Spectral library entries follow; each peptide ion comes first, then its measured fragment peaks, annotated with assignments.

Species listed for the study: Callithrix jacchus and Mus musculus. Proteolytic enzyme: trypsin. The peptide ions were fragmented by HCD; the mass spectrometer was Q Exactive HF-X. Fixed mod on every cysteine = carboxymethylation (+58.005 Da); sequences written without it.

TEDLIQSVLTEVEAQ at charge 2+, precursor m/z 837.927
120.081 (6%)
130.050 (54%) [y_1-NH3]
147.076 (100%) [y_1]
155.082 (4%)
183.076 (7%)
183.113 (4%)
183.149 (5%)
184.060 (4%)
197.129 (5%) [internal LT-H2O]
200.104 (4%) [y_2-H2O]
201.087 (22%) [y_2-NH3]
201.122 (10%) [internal DL-CO]
203.102 (8%) [a_2]
211.145 (4%)
213.088 (5%) [b_2-H2O]
213.209 (10%)
215.139 (6%) [internal LT]
218.113 (62%) [y_2]
229.118 (20%) [internal DL]
231.097 (24%) [b_2]
235.108 (6%)
242.149 (4%) [internal IQ]
243.133 (4%)
263.103 (4%)
300.156 (6%) [internal VEA]
304.199 (8%)
311.135 (4%)
326.170 (6%) [internal LTE-H2O]
329.144 (14%) [y_3-H2O]
330.167 (8%) [internal TEV]
340.150 (5%) [internal EDL-H2O]
342.201 (5%) [internal DLI]
344.181 (5%) [internal LTE]
346.123 (38%) [b_3]
347.157 (6%) [y_3]
358.161 (6%) [internal EDL]
383.227 (5%)
401.214 (4%)
425.239 (6%)
431.217 (10%)
441.200 (7%) [b_4-H2O]
443.251 (7%) [internal VLTE]
446.223 (8%) [y_4]
459.207 (34%) [b_4]
494.258 (5%)
512.268 (5%)
514.212 (9%)
530.249 (5%)
544.298 (7%) [a_5]
554.279 (10%) [b_5-H2O]
572.291 (17%) [b_5]
625.320 (4%)
627.297 (12%)
643.329 (4%)
682.340 (4%) [b_6-H2O]
700.346 (4%) [b_6]
740.378 (8%)
742.387 (19%)
787.377 (4%) [b_7]
789.394 (4%) [y_7]
868.433 (8%) [b_8-H2O]
873.419 (4%)
886.450 (7%) [b_8]
1131.502 (4%)
Assignment confidence: 0.99

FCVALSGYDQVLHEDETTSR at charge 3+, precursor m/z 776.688
160.116 (7%)
171.113 (8%)
175.119 (29%) [y_1]
185.128 (7%)
187.107 (62%)
197.128 (9%)
201.123 (8%)
215.102 (21%)
217.099 (7%)
227.102 (12%)
228.134 (9%)
230.113 (9%)
233.095 (8%)
244.092 (8%)
261.091 (7%)
274.117 (9%)
277.048 (43%)
279.097 (11%)
281.095 (55%) [a_2]
286.140 (24%)
304.159 (10%)
304.221 (7%)
309.090 (56%) [b_2]
316.165 (18%)
326.171 (10%)
332.127 (11%) [internal CVA]
348.118 (8%)
376.153 (8%)
408.157 (24%) [b_3]
432.221 (11%)
440.112 (17%)
445.138 (7%)
463.149 (14%)
464.246 (8%) [y_4]
479.194 (9%) [b_4]
503.257 (40%)
593.288 (14%) [y_5]
598.215 (7%)
632.298 (43%)
703.307 (16%)
708.314 (12%) [y_6]
715.330 (7%) [y_12^2]
762.344 (7%)
779.367 (93%)
825.372 (16%) [y_14^2]
829.425 (12%)
837.351 (21%) [y_7]
868.404 (7%)
868.888 (34%) [y_15^2]
925.430 (16%) [y_16^2]
926.435 (100%)
960.949 (22%) [y_17^2]
974.414 (46%) [y_8]
1003.487 (9%)
1010.483 (9%) [y_18^2]
1087.495 (41%) [y_9]
1089.500 (47%)
1153.624 (16%)
1186.566 (13%) [y_10]
1197.595 (10%)
1204.522 (28%)
1365.542 (56%)
1405.600 (10%)
1429.637 (7%)
Assignment confidence: 0.99